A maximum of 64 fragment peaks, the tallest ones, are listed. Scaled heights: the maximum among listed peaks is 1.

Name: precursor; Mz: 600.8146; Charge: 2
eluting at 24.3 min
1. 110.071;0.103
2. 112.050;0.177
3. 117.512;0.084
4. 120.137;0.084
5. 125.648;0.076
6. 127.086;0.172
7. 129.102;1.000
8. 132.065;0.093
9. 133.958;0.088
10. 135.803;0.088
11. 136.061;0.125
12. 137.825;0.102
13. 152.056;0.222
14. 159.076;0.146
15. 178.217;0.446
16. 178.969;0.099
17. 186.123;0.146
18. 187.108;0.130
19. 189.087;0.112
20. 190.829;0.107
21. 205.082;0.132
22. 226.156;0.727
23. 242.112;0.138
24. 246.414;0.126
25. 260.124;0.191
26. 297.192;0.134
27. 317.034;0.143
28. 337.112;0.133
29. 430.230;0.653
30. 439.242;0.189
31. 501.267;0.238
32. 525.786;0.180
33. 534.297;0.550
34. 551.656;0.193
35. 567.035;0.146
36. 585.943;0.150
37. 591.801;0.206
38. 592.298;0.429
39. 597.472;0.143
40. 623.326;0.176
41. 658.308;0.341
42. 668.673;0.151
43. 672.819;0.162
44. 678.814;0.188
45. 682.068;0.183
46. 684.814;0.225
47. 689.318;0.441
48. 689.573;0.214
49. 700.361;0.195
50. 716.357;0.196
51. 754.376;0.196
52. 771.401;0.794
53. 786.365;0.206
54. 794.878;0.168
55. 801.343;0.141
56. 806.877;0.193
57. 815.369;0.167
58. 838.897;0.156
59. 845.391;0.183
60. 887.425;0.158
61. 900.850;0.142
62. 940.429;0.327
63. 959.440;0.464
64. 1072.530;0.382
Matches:
  KLNESQAPKAD	0.99
Mods: none | Backbone bonds with an ion: 8 of 10 | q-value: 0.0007 | Species: Staphylococcus aureus | Neutral mass: 1199.615 Da | Residues the ladder does not order: S5-Q6, P8-K9
Annotation: y2+ = 205.08, y4+ = 430.23, y5+ = 501.27, y7+ = 716.36, y8+ = 845.39, y9+ = 959.44, y10+ = 1072.53, b6+ = 700.36, b7+ = 771.40, b10++ = 534.30, b7-NH3+ = 754.38, b10-NH3++ = 525.79, p-H2O++ = 591.80, p-NH3++ = 592.30, int(APK) = 297.19

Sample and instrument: The sample derives from Homo sapiens. Experimental condition: extract: HLA-I bound peptides (immunoprecipitation). A protease was not used on the sample before the peptides were measured. Which instrument and fragmentation? Orbitrap Fusion Lumos and HCD.